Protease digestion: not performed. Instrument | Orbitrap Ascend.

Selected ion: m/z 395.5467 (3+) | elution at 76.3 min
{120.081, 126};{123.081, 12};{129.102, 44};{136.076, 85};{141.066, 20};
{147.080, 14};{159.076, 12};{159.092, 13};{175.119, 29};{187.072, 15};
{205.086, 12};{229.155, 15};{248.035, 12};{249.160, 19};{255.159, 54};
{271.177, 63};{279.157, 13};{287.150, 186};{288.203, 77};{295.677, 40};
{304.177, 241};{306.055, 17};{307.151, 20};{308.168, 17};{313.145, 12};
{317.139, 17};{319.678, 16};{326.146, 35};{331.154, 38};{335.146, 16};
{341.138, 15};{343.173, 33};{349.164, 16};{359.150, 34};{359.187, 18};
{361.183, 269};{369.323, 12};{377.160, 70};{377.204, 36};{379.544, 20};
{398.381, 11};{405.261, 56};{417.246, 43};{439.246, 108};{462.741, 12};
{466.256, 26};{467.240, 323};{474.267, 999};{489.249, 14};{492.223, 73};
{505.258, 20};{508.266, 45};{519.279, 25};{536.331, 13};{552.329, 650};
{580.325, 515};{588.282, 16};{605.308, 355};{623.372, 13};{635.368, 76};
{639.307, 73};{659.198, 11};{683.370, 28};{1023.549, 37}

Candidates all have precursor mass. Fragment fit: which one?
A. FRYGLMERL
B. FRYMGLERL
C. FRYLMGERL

Select C (FRYLMGERL). Matched b and y ions: 5 for A, 5 for B and 8 for C.

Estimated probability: 99%
Ion assignments: {"120.081": "imm F", "136.076": "imm Y", "159.076": "int GE-CO", "187.072": "int GE", "271.177": "y2-NH3+", "287.150": "b2-NH3+", "288.203": "y2+", "304.177": "b2+", "343.173": "int GER", "417.246": "y3+", "439.246": "a3+", "467.240": "b3+", "474.267": "y4+", "519.279": "y8++", "552.329": "a4+", "580.325": "b4+", "588.282": "y5-NH3+", "605.308": "y5+"}